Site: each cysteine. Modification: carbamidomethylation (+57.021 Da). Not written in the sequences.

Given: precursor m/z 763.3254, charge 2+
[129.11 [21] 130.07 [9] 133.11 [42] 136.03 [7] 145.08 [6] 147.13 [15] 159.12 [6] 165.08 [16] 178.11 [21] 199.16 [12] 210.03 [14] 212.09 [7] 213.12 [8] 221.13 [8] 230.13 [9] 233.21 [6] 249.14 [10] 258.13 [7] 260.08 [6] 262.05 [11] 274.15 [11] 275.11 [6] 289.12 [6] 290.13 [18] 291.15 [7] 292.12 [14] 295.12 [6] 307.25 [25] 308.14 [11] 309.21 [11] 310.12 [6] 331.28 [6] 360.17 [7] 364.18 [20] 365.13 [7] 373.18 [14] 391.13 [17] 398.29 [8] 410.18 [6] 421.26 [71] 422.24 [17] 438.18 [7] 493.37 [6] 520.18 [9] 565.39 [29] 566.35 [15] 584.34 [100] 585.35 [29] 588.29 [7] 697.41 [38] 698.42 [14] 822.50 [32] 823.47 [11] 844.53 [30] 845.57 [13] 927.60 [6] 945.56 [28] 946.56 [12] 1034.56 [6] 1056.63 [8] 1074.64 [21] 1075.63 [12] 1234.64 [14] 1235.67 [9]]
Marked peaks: 147.13 (y1); 307.25 (y2); 364.18 (y3); 421.26 (y4); 584.34 (y5); 697.41 (y6); 844.53 (y7); 945.56 (y8); 1074.64 (y9); 1234.64 (y10); 145.08 (b2); 292.12 (b3); 129.11 (y1-H2O); 290.13 (y2-NH3); 927.60 (y8-H2O); 1056.63 (y9-H2O); 274.15 (b3-H2O); 136.03 (immonium Y); 365.13 (y3 iso1); 422.24 (y4 iso1); 585.35 (y5 iso1); 698.42 (y6 iso1); 845.57 (y7 iso1); 946.56 (y8 iso1); 1075.63 (y9 iso1); 1235.67 (y10 iso1)
Assignment: SGFCETFIYGGCK
How sure: firm
Elemental formula: C67H96N16O21S2
Calculated monoisotopic mass: 1524.6377 Da
Intensity explained: 57%
Backbone bonds with an ion: 11 of 12
Precursor neutral mass: 1524.636 Da

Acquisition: Protein cleavage by trypsin. The peptide ions were fragmented by HCD. Fragments were measured at unit resolution, so match them within 0.5 m/z.